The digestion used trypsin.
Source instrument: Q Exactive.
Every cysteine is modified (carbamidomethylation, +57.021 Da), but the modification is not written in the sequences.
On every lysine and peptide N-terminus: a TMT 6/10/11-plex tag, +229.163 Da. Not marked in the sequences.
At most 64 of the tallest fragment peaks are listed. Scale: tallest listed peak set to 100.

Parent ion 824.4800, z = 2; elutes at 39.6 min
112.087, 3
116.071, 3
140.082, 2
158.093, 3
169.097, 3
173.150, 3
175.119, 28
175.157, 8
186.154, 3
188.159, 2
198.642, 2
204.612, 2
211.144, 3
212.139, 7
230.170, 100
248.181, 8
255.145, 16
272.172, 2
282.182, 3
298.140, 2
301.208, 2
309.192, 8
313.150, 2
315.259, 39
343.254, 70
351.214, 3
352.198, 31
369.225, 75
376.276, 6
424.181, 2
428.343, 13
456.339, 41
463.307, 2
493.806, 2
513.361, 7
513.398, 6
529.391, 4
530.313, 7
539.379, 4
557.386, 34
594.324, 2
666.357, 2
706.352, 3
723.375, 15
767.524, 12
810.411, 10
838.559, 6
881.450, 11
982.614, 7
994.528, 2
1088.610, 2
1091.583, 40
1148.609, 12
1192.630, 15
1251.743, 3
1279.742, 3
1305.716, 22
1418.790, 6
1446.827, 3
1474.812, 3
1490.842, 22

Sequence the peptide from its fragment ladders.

The precursor is at m/z 824.4800, its charge is 2+, and its neutral mass is 1646.945 Da.

y ladder (C-terminus first), start = water + proton (19.018):
y1 175.119: +156.101 = R
y2 272.172: +97.053 = P
y3 369.225: +97.053 = P
y(n) 666.357: +297.132 = residues not identified by this step
y(n) 723.375: +57.018 = G
y(n) 810.411: +87.036 = S
y(n) 881.450: +71.039 = A
y(n) 994.528: +113.078 = L/I
y(n) 1091.583: +97.055 = P
y(n) 1192.630: +101.047 = T
y(n) 1305.716: +113.086 = L/I
Gap between the last y ion and the whole peptide (MH+): 342.24 = L/I with the terminal +229.16

In the b series, reading runs from the N-terminus and begins at a proton (1.007):
b1 343.254: +342.247 = L/I with the terminal +229.16
b2 456.339: +113.085 = L/I
b3 557.386: +101.047 = T
b5 767.524: +210.138 = perhaps L/I + P (order unknown)
b6 838.559: +71.035 = A
b8 982.614: +144.055 = perhaps G + S (order unknown)
b(n) 1279.742: +297.128 = residues not identified by this step
From the last b ion to the whole peptide (MH+ - H2O): 350.20 = residues not identified by this step

That gives LLTPLASG{297.128}PPR; these steps do not settle the rest. L is written for L/I.

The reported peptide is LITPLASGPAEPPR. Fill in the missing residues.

297.128: PAE, 297.132 by calculation
Calculated mass 1646.956 Da; observed 1646.945 Da.

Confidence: 0.99
Fragment annotation:
230.170 → intact tag
369.225 → y3
343.254 → b1
456.339 → b2
1091.583 → y11
315.259 → a1
557.386 → b3
352.198 → y3-NH3
175.119 → y1
1305.716 → y13
255.145 → y2-NH3
723.375 → y7
1192.630 → y12
428.343 → a2
767.524 → b5
881.450 → y9
810.411 → y8
982.614 → b8
838.559 → b6
539.379 → b3-H2O
529.391 → a3
282.182 → PLA internal
112.087 → Imm-R-NH3
351.214 → y3-H2O
1279.742 → b11
169.097 → PA internal
1251.743 → a11
706.352 → y7-NH3
211.144 → PL internal
158.093 → y1-NH3
994.528 → y10
298.140 → PAE internal
272.172 → y2
313.150 → ASGP internal
666.357 → y6